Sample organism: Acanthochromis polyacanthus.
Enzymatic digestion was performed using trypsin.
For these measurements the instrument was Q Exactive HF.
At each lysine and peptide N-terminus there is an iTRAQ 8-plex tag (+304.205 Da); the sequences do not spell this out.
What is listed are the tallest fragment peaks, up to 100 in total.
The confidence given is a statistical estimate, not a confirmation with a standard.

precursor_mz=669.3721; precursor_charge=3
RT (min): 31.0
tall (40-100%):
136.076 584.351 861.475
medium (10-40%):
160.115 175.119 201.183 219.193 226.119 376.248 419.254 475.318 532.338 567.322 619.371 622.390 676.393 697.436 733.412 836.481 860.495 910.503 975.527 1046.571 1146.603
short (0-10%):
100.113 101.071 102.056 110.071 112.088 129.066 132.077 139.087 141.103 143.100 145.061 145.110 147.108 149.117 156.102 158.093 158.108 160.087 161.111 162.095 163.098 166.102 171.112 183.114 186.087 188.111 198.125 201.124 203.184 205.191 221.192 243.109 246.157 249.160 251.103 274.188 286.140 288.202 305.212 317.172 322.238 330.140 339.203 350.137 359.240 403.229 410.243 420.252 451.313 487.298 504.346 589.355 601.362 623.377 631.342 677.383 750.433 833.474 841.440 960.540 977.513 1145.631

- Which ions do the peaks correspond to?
  175.119 (y1), 246.157 (y2), 359.240 (y3), 487.298 (y4), 584.351 (y5), 697.436 (y6), 860.495 (y7), 975.527 (y8), 1046.571 (y9), 1145.631 (y10), 419.254 (b1), 532.338 (b2), 619.371 (b3), 676.393 (b4), 733.412 (b5), 861.475 (b6), 960.540 (b7), 1146.603 (b9), 158.093 (y1-NH3), 567.322 (y5-NH3), 601.362 (b3-H2O), 504.346 (a2), 833.474 (a6), 145.061 (internal-SG), 171.112 (internal-VA), 183.114 (internal-LS-H2O), 186.087 (internal-GQ), 198.125 (internal-PQ-CO), 201.124 (internal-LS), 226.119 (internal-PQ), 243.109 (internal-GGQ), 286.140 (internal-VAD), 330.140 (internal-SGGQ), 339.203 (internal-IPQ), 350.137 (internal-ADY), 410.243 (internal-PQLA), 101.071 (Imm-Q), 112.088 (Imm-R-NH3), 136.076 (Imm-Y), 305.212 (tag ion)

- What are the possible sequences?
  NLSGGQVADYIPQLAR (confidence 99%)